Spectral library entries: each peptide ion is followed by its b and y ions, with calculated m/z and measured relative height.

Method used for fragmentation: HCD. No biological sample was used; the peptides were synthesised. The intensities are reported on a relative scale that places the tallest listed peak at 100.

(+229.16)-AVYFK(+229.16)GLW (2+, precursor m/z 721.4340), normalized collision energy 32
301.207		53 = b(1)
400.276		43 = b(2)
534.336		31 = b(5)²⁺
562.847		31 = b(6)²⁺
563.339		39 = b(3)
619.389		100 = b(7)²⁺
710.407		11 = b(4)
732.461		14 = y(4)
879.529		17 = y(5)
1042.592		28 = y(6)
1141.661		25 = y(7)

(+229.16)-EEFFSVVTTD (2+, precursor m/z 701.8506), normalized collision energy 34
235.092		55 = y(2)
336.140		23 = y(3)
435.209		14 = y(4)
488.255		15 = b(2)
635.324		55 = b(3)
782.392		31 = b(4)
869.424		100 = b(5)
968.493		90 = b(6)
1067.561		48 = b(7)
1168.609		19 = b(8)

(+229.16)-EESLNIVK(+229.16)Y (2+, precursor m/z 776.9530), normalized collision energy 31
359.213		26 = b(1)
488.255		30 = b(2)
539.339		52 = y(2)
575.287		23 = b(3)
638.407		39 = y(3)
686.416		100 = b(8)²⁺
688.371		23 = b(4)
751.492		16 = y(4)
802.414		60 = b(5)
865.534		29 = y(5)
915.498		49 = b(6)
978.619		11 = y(6)
1014.567		43 = b(7)
1065.651		24 = y(7)
1194.693		19 = y(8)

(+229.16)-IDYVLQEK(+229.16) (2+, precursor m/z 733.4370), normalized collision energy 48
343.254		18 = b(1)
376.276		17 = y(1)
458.281		100 = b(2)
505.318		7 = y(2)
621.345		23 = b(3)
633.377		4 = y(3)
720.413		9 = b(4)
746.461		3 = y(4)
833.497		2 = b(5)

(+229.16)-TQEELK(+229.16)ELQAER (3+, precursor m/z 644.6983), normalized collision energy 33
175.119		68 = y(1)
331.218		11 = b(1)
375.199		7 = y(3)
459.276		7 = b(2)
503.257		3 = y(4)
551.825		6 = y(7)²⁺
588.319		15 = b(3)
594.355		28 = b(6)²⁺
608.367		36 = y(8)²⁺
616.341		21 = y(5)
658.877		67 = b(7)²⁺
672.888		21 = y(9)²⁺
715.419		36 = b(8)²⁺
717.362		19 = b(4)
737.409		8 = y(10)²⁺
745.384		7 = y(6)
779.448		53 = b(9)²⁺
801.438		27 = y(11)²⁺
814.967		31 = b(10)²⁺
830.446		6 = b(5)
879.488		100 = b(11)²⁺

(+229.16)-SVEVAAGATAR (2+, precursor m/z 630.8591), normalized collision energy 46
175.119		100 = y(1)
246.156		13 = y(2)
317.202		55 = b(1)
347.204		8 = y(3)
416.271		29 = b(2)
418.241		5 = y(4)
475.262		9 = y(5)
545.313		96 = b(3)
617.337		15 = y(7)
644.382		70 = b(4)
715.419		57 = b(5)
716.405		34 = y(8)
786.456		19 = b(6)
843.477		28 = b(7)
845.448		11 = y(9)
914.514		6 = b(8)
944.516		7 = y(10)
1015.562		1 = b(9)

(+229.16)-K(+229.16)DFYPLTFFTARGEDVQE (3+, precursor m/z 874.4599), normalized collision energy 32
148.060		10 = y(1)
276.119		11 = y(2)
294.218		4 = b(1)²⁺
351.731		100 = b(2)²⁺
425.265		49 = b(3)²⁺
506.797		99 = b(4)²⁺
555.323		37 = b(5)²⁺
587.428		4 = b(1)
611.865		56 = b(6)²⁺
662.389		33 = b(7)²⁺
702.455		10 = b(2)
735.924		11 = b(8)²⁺
805.396		3 = y(14)²⁺
809.458		9 = b(9)²⁺
849.523		10 = b(3)
903.417		6 = y(8)
973.551		3 = b(12)²⁺
1004.464		16 = y(9)
1012.587		20 = b(4)
1066.583		3 = b(14)²⁺
1124.096		30 = b(15)²⁺
1151.533		16 = y(10)
1173.630		11 = b(16)²⁺
1237.660		6 = b(17)²⁺
1298.601		14 = y(11)
1399.649		13 = y(12)
1512.733		4 = y(13)
1609.786		10 = y(14)

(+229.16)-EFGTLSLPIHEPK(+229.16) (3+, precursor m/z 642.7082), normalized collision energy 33
359.213		3 = b(1)
370.219		39 = y(4)²⁺
376.276		10 = y(1)
426.761		2 = y(5)²⁺
473.328		100 = y(2)
475.287		28 = y(6)²⁺
506.281		2 = b(2)
531.829		3 = y(7)²⁺
563.303		1 = b(3)
602.371		17 = y(3)
662.877		11 = b(10)²⁺
664.350		5 = b(4)
727.398		11 = b(11)²⁺
739.430		11 = y(4)
777.434		4 = b(5)
852.514		2 = y(5)
864.466		13 = b(6)
949.567		7 = y(6)
977.551		13 = b(7)
1074.603		1 = b(8)
1187.687		6 = b(9)

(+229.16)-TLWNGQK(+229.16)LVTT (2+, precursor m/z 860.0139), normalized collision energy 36
331.218		68 = b(1)
444.302		68 = b(2)
630.381		63 = b(3)
643.885		100 = b(7)²⁺
700.427		95 = b(8)²⁺
744.424		37 = b(4)
749.961		74 = b(9)²⁺
790.524		21 = y(5)
800.485		26 = b(10)²⁺
801.446		21 = b(5)
918.582		5 = y(6)
929.504		37 = b(6)
975.604		26 = y(7)
1089.646		26 = y(8)
1275.726		26 = y(9)
1388.810		16 = y(10)

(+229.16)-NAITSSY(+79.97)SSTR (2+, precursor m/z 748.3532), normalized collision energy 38
175.119		74 = y(1)
276.167		27 = y(2)
344.213		88 = b(1)
363.199		15 = y(3)
415.250		100 = b(2)
450.231		13 = y(4)
528.334		83 = b(3)
629.382		40 = b(4)
693.260		5 = y(5)
716.414		26 = b(5)
780.292		11 = y(6)
803.446		20 = b(6)
867.324		24 = y(7)
968.372		48 = y(8)
1046.476		9 = b(7)
1081.456		25 = y(9)
1133.508		4 = b(8)
1152.493		23 = y(10)
1220.540		3 = b(9)

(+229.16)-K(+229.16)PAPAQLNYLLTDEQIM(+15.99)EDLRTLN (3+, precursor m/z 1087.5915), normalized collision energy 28
133.061		1 = y(1)
246.145		2 = y(2)
294.218		4 = b(1)²⁺
347.193		2 = y(3)
378.263		3 = b(3)²⁺
462.308		3 = b(5)²⁺
503.294		12 = y(4)
526.337		21 = b(6)²⁺
582.879		24 = b(7)²⁺
587.428		17 = b(1)
616.378		16 = y(5)
639.900		54 = b(8)²⁺
721.432		89 = b(9)²⁺
731.405		8 = y(6)
755.518		6 = b(3)
777.974		100 = b(10)²⁺
834.516		59 = b(11)²⁺
853.917		2 = y(14)²⁺
860.447		8 = y(7)
885.040		20 = b(12)²⁺
923.608		2 = b(5)
942.553		22 = b(13)²⁺
1007.075		10 = b(14)²⁺
1007.483		14 = y(8)
1051.666		5 = b(6)
1071.104		14 = b(15)²⁺
1120.567		9 = y(9)
1127.646		9 = b(16)²⁺
1164.750		3 = b(7)
1201.164		3 = b(17)²⁺
1248.625		4 = y(10)
1265.685		2 = b(18)²⁺
1278.793		3 = b(8)
1323.198		2 = b(19)²⁺
1377.668		4 = y(11)
1441.857		2 = b(9)
1492.695		4 = y(12)
1554.941		2 = b(10)
1593.742		7 = y(13)
1668.025		1 = b(11)
1706.827		3 = y(14)